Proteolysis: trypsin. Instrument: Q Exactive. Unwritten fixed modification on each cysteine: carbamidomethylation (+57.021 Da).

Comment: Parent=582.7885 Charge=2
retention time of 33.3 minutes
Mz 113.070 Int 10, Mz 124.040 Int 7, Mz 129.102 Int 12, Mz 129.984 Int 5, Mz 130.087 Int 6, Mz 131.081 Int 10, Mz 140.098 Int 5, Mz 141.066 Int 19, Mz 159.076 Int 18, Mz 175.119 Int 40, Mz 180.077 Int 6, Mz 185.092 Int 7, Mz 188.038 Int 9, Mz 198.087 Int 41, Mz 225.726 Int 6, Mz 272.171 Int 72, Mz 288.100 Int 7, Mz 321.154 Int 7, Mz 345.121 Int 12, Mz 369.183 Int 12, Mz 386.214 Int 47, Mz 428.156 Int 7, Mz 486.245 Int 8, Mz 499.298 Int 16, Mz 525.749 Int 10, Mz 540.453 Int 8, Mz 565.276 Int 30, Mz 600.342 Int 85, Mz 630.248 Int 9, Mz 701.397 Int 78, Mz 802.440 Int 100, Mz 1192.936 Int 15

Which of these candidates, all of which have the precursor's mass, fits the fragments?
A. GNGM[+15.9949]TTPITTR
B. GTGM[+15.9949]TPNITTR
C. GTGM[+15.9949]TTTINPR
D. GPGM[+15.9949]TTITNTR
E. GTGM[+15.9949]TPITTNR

Option C. Totals of matched b and y ions: 1 for A, 4 for B, 8 for C, 1 for D and 4 for E.

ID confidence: firm, 99%
Explained peaks: 131.081 -> a2 | 141.066 -> b2-H2O | 159.076 -> b2 | 175.119 -> y1 | 198.087 -> b3-H2O | 272.171 -> y2 | 345.121 -> b4-H2O | 386.214 -> y3 | 499.298 -> y4 | 600.342 -> y5 | 701.397 -> y6 | 802.440 -> y7